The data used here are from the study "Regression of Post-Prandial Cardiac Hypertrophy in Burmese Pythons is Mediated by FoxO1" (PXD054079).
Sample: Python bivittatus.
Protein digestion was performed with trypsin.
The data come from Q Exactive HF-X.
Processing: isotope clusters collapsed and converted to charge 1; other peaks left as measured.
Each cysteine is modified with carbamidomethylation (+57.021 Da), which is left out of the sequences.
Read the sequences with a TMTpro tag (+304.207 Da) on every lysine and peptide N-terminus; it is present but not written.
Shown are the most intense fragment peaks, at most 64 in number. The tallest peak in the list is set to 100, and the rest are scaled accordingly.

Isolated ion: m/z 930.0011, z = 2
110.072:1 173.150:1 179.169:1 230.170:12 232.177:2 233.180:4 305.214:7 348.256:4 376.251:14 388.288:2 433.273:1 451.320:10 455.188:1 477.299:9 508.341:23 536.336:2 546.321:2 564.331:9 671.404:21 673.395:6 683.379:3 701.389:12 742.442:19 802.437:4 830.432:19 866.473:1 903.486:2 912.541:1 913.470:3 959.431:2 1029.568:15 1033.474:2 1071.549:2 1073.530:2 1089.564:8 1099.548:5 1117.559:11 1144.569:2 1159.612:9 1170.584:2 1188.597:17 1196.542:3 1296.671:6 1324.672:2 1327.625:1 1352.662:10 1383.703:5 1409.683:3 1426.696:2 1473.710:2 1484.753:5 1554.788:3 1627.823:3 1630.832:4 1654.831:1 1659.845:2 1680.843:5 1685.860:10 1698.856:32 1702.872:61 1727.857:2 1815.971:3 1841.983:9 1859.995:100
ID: ATSHETWAYGK (0.99)
Mods: only the fixed ones | Precursor mass error: +0.3 ppm | Matched intensity: 41% | Bonds covered: 9 of 10 | Protein match: Alpha-actinin-2 (LOC103049266, A0A9F2WJN7) | Species: Python bivittatus | Stretches of unproven order: T6-W7
Interpreted peaks:
110.072 1 Imm-H
173.150 1 ?
179.169 1 ?
230.170 12 ?
232.177 2 ?
233.180 4 ?
305.214 7 whole tag
348.256 4 a1
376.251 14 b1
388.288 2 ?
433.273 1 ?
451.320 10 y1
455.188 1 TSHE internal
477.299 9 b2
508.341 23 y2
536.336 2 a3
546.321 2 b3-H2O
564.331 9 b3
671.404 21 y3
673.395 6 a4
683.379 3 b4-H2O
701.389 12 b4
742.442 19 y4
802.437 4 a5
830.432 19 b5
866.473 1 ?
903.486 2 ?
912.541 1 ?
913.470 3 b6-H2O
959.431 2 ?
1029.568 15 y6
1033.474 2 ?
1071.549 2 ?
1073.530 2 ?
1089.564 8 a7
1099.548 5 b7-H2O
1117.559 11 b7
1144.569 2 ?
1159.612 9 ?
1170.584 2 b8-H2O
1188.597 17 b8
1196.542 3 ?
1296.671 6 ?
1324.672 2 ?
1327.625 1 ?
1352.662 10 ?
1383.703 5 ?
1409.683 3 ?
1426.696 2 ?
1473.710 2 ?
1484.753 5 ?
1554.788 3 ?
1627.823 3 ?
1630.832 4 ?
1654.831 1 ?
1659.845 2 ?
1680.843 5 ?
1685.860 10 ?
1698.856 32 ?
1702.872 61 ?
1727.857 2 ?
1815.971 3 ?
1841.983 9 ?
1859.995 100 ?